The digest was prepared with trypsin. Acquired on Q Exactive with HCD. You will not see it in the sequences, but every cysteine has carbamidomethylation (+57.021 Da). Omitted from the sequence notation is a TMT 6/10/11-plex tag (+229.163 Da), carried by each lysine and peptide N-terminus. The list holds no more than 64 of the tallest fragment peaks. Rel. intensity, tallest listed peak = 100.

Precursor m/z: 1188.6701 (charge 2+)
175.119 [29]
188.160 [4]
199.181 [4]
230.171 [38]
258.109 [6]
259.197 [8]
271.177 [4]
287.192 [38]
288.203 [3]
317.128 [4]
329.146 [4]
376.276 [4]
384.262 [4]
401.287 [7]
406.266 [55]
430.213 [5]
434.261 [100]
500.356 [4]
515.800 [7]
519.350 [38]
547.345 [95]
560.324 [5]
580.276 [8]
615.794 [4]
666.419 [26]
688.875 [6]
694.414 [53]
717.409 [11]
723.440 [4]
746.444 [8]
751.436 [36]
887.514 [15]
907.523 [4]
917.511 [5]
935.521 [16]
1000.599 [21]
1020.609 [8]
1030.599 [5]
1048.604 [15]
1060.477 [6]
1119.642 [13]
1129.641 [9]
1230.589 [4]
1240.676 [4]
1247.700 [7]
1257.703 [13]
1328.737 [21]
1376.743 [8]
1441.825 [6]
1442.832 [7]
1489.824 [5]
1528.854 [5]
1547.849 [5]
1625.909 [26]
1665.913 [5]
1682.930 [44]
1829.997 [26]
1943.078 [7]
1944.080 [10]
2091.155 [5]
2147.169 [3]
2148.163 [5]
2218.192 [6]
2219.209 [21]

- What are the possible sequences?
  GFLFGPSLAQELGLGCVLIR
P(correct): 99%

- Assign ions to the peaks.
  175.119 = y1; 230.171 = whole tag; 258.109 = QE internal; 259.197 = a1; 271.177 = y2-17; 287.192 = b1; 288.203 = y2; 317.128 = GCV internal; 329.146 = AQE internal; 384.262 = y3-17; 401.287 = y3; 406.266 = a2; 430.213 = LGCV internal; 434.261 = b2; 500.356 = y4; 519.350 = a3; 547.345 = b3; 666.419 = a4; 694.414 = b4; 717.409 = y6; 723.440 = a5; 751.436 = b5; 887.514 = y8; 907.523 = a7; 917.511 = b7-18; 935.521 = b7; 1000.599 = y9; 1020.609 = a8; 1030.599 = b8-18; 1048.604 = b8; 1119.642 = b9; 1129.641 = y10; 1240.676 = y11-17; 1247.700 = b10; 1257.703 = y11; 1328.737 = y12; 1376.743 = b11; 1441.825 = y13; 1442.832 = y13+i; 1489.824 = b12; 1528.854 = y14; 1625.909 = y15; 1665.913 = y16-17; 1682.930 = y16; 1829.997 = y17; 1943.078 = y18; 1944.080 = y18+i

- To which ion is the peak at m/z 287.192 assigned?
  mz=287.192; ion=b1; description=the first residue (G), charge 1+

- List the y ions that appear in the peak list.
  y1, y2, y3, y4, y6, y8, y9, y10, y11, y12, y13, y14, y15, y16, y17 and y18.